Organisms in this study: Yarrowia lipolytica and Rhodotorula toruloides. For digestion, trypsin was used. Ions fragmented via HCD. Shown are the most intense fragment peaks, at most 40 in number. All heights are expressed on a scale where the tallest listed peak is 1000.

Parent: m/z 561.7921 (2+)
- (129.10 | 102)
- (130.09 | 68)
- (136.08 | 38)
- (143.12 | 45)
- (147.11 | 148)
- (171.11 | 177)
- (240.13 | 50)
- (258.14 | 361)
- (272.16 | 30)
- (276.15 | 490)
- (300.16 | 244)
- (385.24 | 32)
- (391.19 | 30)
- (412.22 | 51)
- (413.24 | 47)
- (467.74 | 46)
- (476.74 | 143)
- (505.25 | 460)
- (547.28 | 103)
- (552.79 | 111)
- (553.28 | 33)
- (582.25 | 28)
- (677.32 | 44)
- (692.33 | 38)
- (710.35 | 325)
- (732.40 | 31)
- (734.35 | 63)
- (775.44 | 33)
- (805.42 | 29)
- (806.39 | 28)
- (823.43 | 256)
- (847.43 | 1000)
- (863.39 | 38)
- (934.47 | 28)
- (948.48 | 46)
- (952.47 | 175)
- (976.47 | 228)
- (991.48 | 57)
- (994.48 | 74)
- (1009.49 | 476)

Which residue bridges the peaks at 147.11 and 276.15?
The gap is 129.04, which matches glutamate (E), residue mass 129.04.

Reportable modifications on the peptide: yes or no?
None to report.

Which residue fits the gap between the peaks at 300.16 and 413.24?
The two peaks differ by 113.08; this matches leucine or isoleucine (L/I), residue mass 113.08.

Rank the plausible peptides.
LGELYRDEK (0.99)

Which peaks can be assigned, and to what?
* 129.10 = y(1)-H2O
* 130.09 = y(1)-NH3
* 136.08 = imm. Y
* 143.12 = a(2)
* 147.11 = y(1)
* 171.11 = b(2)
* 258.14 = y(2)-H2O
* 272.16 = a(3)
* 276.15 = y(2)
* 300.16 = b(3)
* 385.24 = a(4)
* 391.19 = y(3)
* 412.22 = y(6)++
* 413.24 = b(4)
* 467.74 = y(7)-H2O++
* 476.74 = y(7)++
* 505.25 = y(8)++
* 547.28 = y(4)
* 552.79 = prec-H2O++
* 553.28 = prec-NH3++
* 692.33 = y(5)-H2O
* 710.35 = y(5)
* 732.40 = b(6)
* 805.42 = y(6)-H2O
* 823.43 = y(6)
* 847.43 = b(7)
* 934.47 = y(7)-H2O
* 948.48 = a(8)
* 952.47 = y(7)
* 976.47 = b(8)
* 991.48 = y(8)-H2O
* 1009.49 = y(8)

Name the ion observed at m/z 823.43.
m/z 823.43 corresponds to y(6), i.e. the last 6 residues (LYRDEK), charge 1+.

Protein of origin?
BY PROTMAP: gi|647401714|emb|CDR48069.1| RHTO0S16e00606g1_1 [Rhodosporidium toruloides] (FGENESH: predicted gene_9.131, A0A0K3CGU6, Rhodotorula toruloides), residues 53 to 61 (not unique: other genes encoding it, 2).